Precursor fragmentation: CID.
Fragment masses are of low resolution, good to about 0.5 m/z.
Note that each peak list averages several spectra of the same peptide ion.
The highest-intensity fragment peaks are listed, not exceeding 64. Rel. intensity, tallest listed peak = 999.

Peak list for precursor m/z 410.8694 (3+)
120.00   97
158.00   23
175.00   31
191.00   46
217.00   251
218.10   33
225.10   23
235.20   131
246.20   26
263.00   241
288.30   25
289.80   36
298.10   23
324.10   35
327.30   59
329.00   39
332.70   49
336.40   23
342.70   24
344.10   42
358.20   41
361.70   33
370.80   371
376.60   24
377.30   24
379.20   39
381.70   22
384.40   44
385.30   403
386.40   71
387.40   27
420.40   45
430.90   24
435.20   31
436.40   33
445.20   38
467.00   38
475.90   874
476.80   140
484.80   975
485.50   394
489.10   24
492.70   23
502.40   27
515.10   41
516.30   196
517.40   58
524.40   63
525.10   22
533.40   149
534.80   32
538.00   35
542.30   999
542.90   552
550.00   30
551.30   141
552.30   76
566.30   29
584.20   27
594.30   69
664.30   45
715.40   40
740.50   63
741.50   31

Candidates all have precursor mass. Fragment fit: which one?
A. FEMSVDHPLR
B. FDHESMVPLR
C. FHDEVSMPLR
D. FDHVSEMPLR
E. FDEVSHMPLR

E, that is, FDEVSHMPLR.

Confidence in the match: 99%
Ion assignments:
ion	m/z
y2	288.30
y3	385.30
y4	516.30
y6	740.50
y6^2	370.80
y8^2	484.80
y9^2	542.30
b2	263.00
b6	715.40
y8-H2O^2	475.90
y9-H2O^2	533.40
a2	235.20
F immonium	120.00
y3 M+1	386.40
y4 M+1	517.40
y6 M+1	741.50